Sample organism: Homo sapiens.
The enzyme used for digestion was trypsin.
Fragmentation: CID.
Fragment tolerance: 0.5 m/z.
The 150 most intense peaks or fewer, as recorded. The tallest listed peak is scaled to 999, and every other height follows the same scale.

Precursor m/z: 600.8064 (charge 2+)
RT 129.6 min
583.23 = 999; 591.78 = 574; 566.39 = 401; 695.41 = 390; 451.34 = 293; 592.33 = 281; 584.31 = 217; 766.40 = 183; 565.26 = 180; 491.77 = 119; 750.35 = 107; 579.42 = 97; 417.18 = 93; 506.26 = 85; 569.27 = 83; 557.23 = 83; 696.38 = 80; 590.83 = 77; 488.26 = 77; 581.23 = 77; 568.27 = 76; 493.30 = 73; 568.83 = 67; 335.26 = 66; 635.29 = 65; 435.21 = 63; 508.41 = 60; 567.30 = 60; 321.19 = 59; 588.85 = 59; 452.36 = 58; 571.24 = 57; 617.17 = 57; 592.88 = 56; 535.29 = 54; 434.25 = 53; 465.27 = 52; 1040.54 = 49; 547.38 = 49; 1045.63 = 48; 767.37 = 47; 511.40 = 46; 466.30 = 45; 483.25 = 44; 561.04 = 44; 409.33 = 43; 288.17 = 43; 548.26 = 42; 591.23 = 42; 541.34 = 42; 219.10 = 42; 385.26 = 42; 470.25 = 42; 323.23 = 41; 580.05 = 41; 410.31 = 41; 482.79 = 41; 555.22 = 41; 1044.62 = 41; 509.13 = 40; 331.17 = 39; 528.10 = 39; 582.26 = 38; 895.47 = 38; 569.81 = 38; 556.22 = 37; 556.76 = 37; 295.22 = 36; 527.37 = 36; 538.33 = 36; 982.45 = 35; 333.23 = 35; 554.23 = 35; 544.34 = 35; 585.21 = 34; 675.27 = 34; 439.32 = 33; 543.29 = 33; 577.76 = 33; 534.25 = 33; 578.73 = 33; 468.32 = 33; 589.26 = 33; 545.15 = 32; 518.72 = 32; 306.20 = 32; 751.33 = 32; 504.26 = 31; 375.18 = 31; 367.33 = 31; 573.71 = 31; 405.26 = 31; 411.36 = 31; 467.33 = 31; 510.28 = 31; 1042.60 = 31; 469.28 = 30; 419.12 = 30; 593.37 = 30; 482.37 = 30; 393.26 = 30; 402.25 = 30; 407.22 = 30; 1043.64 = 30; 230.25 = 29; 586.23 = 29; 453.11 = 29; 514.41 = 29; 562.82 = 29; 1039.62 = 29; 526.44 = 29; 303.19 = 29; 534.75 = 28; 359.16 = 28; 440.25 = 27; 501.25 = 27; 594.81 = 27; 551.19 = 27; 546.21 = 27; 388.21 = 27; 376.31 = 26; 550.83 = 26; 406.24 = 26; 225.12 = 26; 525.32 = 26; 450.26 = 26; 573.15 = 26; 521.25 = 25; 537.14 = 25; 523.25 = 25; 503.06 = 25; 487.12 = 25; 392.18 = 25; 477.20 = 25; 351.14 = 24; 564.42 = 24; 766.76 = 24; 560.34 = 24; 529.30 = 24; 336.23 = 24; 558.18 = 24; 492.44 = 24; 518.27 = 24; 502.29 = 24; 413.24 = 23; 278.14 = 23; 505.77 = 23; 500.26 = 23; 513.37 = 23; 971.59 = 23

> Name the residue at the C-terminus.
Lysine, i.e. K.

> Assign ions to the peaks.
m/z 451.34: y1
m/z 566.39: y2
m/z 695.41: y3
m/z 766.40: y4
m/z 895.47: y5
m/z 491.77: y6(2+)
m/z 219.10: b2
m/z 306.20: b3
m/z 435.21: b4
m/z 506.26: b5
m/z 635.29: b6
m/z 750.35: b7
m/z 288.17: b3-18
m/z 417.18: b4-18
m/z 488.26: b5-18
m/z 278.14: a3
m/z 591.78: precursor-18(2+)
m/z 452.36: y1+i
m/z 567.30: y2+i
m/z 696.38: y3+i
m/z 751.33: b7+i

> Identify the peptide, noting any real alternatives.
FASEAEDK(+304.21) (99%)

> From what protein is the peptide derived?
Leucine--tRNA ligase, cytoplasmic (LARS1, Q9P2J5), residues 1040 to 1047.

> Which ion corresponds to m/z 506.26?
m/z 506.26 is identified as b5, representing the first 5 residues (FASEA), charge 1+.